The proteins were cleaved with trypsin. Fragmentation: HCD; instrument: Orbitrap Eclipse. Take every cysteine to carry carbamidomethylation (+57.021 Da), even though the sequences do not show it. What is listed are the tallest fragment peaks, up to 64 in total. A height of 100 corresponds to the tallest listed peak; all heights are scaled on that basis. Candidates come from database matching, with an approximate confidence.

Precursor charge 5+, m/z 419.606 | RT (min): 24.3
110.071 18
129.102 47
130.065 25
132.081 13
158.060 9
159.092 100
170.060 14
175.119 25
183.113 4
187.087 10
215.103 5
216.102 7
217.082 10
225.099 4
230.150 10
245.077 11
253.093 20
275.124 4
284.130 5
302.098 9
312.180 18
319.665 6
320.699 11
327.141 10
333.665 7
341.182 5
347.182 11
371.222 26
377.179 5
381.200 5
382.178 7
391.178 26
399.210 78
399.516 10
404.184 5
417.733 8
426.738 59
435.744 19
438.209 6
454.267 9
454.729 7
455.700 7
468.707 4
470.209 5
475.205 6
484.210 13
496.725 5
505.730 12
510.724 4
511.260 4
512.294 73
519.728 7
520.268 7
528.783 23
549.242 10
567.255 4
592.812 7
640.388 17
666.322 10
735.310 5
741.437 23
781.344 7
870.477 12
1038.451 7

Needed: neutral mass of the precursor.
2092.994 Da, which is the difference m/z − 1.00728 multiplied by 5.

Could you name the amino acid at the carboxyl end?
R (arginine).

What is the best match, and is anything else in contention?
1. HDGKEVDEGAWETKISHR, high

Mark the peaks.
175.119 y1
312.180 y2
399.210 y3
512.294 y4
640.388 y5
320.699 y5++
741.437 y6
371.222 y6++
870.477 y7
435.744 y7++
528.783 y8++
592.812 y10++
253.093 b2
438.209 b4
567.255 b5
284.130 b5++
666.322 b6
333.665 b6++
781.344 b7
391.178 b7++
455.700 b8++
484.210 b9++
1038.451 b10
519.728 b10++
381.200 y3-H2O
426.738 y7-H2O++
520.268 y8-NH3++
549.242 b5-H2O
275.124 b5-H2O++
475.205 b9-H2O++
510.724 b10-H2O++
225.099 a2
215.103 int VD
217.082 int DE-CO
230.150 int TK
245.077 int DE
302.098 int DEG
110.071 imm. H
159.092 imm. W

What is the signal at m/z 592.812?
m/z 592.812, ion y10++, the last 10 residues (GAWETKISHR), charge 2+.

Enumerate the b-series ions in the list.
b2, b4, b5, b6, b7, b8, b9 and b10.

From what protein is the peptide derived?
Protein LYRIC (MTDH, Q86UE4), residues 182 to 199.